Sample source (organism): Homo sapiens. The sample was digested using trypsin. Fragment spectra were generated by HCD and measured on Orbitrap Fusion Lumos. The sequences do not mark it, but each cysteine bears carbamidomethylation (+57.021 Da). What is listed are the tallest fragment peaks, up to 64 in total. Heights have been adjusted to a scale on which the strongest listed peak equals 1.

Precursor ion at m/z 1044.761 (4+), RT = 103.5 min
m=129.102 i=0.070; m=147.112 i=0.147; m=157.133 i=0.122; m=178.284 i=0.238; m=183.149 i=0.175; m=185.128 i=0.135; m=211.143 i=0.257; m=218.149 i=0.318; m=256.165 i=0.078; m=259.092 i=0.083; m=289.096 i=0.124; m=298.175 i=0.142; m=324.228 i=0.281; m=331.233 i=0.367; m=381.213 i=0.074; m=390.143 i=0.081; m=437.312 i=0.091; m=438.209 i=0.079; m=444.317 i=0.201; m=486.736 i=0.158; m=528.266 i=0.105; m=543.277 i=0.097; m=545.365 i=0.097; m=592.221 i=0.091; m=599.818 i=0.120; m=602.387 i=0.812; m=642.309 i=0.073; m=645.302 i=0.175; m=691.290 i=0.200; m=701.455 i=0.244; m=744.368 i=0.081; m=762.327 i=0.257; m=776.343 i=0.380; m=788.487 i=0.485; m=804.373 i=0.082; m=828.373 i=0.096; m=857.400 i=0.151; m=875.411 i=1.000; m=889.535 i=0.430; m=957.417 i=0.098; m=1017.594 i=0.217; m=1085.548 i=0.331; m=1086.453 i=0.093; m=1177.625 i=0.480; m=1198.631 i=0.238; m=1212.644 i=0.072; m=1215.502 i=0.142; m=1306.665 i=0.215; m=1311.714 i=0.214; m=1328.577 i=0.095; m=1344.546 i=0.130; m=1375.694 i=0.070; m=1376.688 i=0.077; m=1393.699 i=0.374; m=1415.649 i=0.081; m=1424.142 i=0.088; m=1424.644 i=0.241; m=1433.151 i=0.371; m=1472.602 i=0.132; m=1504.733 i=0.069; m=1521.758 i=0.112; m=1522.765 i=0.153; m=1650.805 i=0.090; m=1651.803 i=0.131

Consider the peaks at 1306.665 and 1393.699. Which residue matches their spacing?
A residue mass of 87.032, that of serine (S), matches the observed gap of 87.034.

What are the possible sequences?
AIASCAAMVPLLLPLSTENGEEEEEQSECQTSVGTLLAK (secure, 99%)

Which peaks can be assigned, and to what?
129.102 (y(1)-H2O) | 147.112 (y(1)) | 157.133 (a(2)) | 183.149 (internal PL-CO) | 185.128 (b(2)) | 211.143 (internal PL) | 218.149 (y(2)) | 256.165 (b(3)) | 259.092 (internal EE) | 289.096 (internal CQ) | 298.175 (internal PLS) | 324.228 (internal PLL) | 331.233 (y(3)) | 390.143 (internal CQT) | 437.312 (internal PLLL) | 444.317 (y(4)) | 528.266 (internal PLSTE) | 545.365 (y(5)) | 602.387 (y(6)) | 642.309 (internal PLSTEN) | 645.302 (b(7)) | 701.455 (y(7)) | 776.343 (b(8)) | 788.487 (y(8)) | 857.400 (b(9)-H2O) | 875.411 (b(9)) | 889.535 (y(9)) | 1017.594 (y(10)) | 1085.548 (b(11)) | 1177.625 (y(11)) | 1198.631 (b(12)) | 1306.665 (y(12)) | 1311.714 (b(13)) | 1375.694 (y(13)-H2O) | 1376.688 (y(13)-H2O iso1) | 1393.699 (y(13)) | 1424.142 (y(26)-H2O 2+) | 1424.644 (y(26)-NH3 2+) | 1433.151 (y(26) 2+) | 1504.733 (y(14)-NH3) | 1521.758 (y(14)) | 1522.765 (y(14) iso1) | 1650.805 (y(15)) | 1651.803 (y(15) iso1)

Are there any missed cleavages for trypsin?
The peptide contains none.

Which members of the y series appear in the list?
y1, y2, y3, y4, y5, y6, y7, y8, y9, y10, y11, y12, y13, y14, y15 and y26.

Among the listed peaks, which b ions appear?
b2, b3, b7, b8, b9, b11, b12 and b13.